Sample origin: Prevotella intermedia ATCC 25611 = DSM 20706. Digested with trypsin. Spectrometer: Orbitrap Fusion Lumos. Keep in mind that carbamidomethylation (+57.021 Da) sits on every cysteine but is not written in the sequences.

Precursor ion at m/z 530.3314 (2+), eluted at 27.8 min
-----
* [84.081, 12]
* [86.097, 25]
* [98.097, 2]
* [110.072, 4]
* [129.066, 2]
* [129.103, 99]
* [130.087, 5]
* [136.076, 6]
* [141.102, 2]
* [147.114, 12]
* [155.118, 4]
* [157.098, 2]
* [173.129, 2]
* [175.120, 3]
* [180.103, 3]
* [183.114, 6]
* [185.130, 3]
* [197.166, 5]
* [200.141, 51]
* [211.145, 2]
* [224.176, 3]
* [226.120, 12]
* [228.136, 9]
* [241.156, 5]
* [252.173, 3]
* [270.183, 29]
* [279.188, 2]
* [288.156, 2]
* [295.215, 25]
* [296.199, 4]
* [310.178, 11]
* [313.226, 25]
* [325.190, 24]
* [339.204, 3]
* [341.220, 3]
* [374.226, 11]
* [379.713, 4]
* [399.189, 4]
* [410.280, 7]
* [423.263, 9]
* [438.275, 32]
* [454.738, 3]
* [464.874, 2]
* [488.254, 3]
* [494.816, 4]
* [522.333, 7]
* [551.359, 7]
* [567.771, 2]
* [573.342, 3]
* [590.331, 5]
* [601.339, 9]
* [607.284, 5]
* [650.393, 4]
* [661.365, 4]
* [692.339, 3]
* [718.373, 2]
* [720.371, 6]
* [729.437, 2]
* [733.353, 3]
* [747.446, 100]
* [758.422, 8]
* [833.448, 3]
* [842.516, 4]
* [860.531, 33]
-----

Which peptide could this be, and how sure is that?
AKLPQVIYK - very high, 99%

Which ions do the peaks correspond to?
84.081: immonium K-NH3
86.097: immonium L/I
129.103: y1-H2O
130.087: y1-NH3
136.076: immonium Y
147.114: y1
183.114: b2-NH3
200.141: b2
211.145: internal-LP
226.120: internal-PQ
295.215: b3-H2O
296.199: b3-NH3
310.178: y2
313.226: b3
325.190: internal-PQV
339.204: internal-LPQ
374.226: y6^2
410.280: b4
423.263: y3
438.275: internal-LPQV
494.816: y8^2
522.333: y4
601.339: internal-PQVIY
650.393: y5
747.446: y6
860.531: y7
Probable second peptide in the scan: LNIINSGSSR (2+, m/z 530.79): y1 175.120, b2 228.136, b3 341.220, y6 607.284, y7 720.371, y8 833.448